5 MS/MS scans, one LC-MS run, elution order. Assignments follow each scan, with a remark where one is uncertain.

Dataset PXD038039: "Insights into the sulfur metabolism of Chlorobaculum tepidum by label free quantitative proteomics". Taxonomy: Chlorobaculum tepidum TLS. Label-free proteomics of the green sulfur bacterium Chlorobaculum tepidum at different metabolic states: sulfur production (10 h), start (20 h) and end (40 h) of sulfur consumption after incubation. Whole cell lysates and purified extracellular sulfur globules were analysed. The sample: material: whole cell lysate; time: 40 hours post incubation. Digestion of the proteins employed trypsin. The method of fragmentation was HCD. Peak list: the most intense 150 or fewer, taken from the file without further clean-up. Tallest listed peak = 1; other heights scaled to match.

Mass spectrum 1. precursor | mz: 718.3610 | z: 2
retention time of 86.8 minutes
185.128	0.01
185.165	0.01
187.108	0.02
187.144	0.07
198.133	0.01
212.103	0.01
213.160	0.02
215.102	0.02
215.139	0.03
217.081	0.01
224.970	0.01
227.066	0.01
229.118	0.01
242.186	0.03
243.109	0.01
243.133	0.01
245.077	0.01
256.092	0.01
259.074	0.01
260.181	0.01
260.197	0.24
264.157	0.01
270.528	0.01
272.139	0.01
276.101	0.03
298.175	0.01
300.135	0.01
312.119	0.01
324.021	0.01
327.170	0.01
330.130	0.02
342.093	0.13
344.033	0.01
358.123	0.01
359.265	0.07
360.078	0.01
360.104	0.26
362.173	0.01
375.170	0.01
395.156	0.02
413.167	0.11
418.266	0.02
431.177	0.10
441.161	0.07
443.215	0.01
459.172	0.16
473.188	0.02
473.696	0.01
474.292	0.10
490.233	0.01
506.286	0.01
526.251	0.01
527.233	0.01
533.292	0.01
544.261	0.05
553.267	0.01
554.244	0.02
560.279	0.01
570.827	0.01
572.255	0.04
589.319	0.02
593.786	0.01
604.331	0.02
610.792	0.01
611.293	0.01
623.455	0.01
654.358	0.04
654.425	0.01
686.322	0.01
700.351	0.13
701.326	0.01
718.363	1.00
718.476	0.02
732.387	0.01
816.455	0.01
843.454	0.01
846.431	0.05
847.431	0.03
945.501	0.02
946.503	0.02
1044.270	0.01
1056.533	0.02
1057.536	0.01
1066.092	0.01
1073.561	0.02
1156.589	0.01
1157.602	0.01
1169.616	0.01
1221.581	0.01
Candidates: unidentified
Measured neutral mass: 1434.707 Da
Some peaks fit a peptide that may have been co-isolated: TLM[Oxidation]QVNQADSALK/2 at m/z 717.86, with b(2) 215.139, y(2) 260.197, b(3) 362.173, y(4) 418.266, b(4) 490.233, y(5) 533.292, y(6) 604.331, y(7) 732.387, y(8) 846.431, y(9) 945.501, y(10) 1073.561

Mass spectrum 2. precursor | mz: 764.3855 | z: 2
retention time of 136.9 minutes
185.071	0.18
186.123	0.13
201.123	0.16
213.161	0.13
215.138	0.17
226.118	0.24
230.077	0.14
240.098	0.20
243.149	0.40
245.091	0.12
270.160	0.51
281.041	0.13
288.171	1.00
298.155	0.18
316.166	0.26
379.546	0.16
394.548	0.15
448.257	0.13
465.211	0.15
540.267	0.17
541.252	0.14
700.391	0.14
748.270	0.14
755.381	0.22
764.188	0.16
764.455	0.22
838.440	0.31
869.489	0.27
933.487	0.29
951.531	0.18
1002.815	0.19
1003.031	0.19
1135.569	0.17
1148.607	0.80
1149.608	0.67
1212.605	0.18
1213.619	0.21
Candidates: none found
Measured neutral mass: 1526.756 Da

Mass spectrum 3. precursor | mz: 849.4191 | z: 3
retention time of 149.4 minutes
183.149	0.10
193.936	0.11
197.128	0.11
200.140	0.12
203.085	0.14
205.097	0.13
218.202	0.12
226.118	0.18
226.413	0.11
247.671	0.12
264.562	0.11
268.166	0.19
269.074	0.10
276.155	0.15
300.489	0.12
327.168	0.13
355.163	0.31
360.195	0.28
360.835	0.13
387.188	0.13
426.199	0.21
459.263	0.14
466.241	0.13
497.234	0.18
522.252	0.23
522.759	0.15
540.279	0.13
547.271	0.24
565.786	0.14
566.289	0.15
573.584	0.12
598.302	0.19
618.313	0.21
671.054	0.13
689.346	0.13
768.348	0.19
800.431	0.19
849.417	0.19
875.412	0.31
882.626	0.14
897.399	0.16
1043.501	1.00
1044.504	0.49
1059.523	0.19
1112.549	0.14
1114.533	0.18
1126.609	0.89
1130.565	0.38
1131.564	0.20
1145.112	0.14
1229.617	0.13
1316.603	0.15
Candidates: none found
Measured neutral mass: 2545.235 Da
Some peaks fit a peptide that may have been co-isolated: FGVSAAPAVMAGAVMAAPAGEAAAAEEK/3 at m/z 849.09, with b(2) 205.097, y(2) 276.155, y(5) 547.271, y(6) 618.313, y(7) 689.346, b(9) 800.431, y(9) 875.412, y(11) 1043.501, b(12) 1059.523, y(12) 1114.533, b(13) 1130.565

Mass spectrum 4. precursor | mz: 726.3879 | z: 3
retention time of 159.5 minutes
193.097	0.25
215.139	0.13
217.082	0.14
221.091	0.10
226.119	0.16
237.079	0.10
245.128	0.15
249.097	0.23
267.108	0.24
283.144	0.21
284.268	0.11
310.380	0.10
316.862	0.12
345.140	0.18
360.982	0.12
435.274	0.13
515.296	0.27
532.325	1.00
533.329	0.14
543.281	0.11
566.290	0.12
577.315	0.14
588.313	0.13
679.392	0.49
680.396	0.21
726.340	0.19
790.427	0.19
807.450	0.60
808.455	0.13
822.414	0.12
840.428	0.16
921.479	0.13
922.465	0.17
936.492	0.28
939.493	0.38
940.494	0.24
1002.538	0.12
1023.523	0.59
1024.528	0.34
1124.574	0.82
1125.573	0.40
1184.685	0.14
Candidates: unidentified
Measured neutral mass: 2176.142 Da
Some peaks fit a peptide that may have been co-isolated: GYIKNYTVITSEQFPFIR/3 at m/z 726.05, with b(2) 221.091, y(3) 435.274, y(4) 532.325, y(5) 679.392, y(6) 807.450, b(7) 840.428, y(7) 936.492, b(8) 939.493, y(8) 1023.523, y(9) 1124.574

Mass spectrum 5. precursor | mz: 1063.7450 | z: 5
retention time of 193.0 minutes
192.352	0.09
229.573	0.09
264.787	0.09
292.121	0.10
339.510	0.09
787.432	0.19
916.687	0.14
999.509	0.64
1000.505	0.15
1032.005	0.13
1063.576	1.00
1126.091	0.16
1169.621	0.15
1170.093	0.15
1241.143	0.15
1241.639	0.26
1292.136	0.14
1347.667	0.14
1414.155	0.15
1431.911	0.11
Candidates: no peptide assigned
Measured neutral mass: 5313.689 Da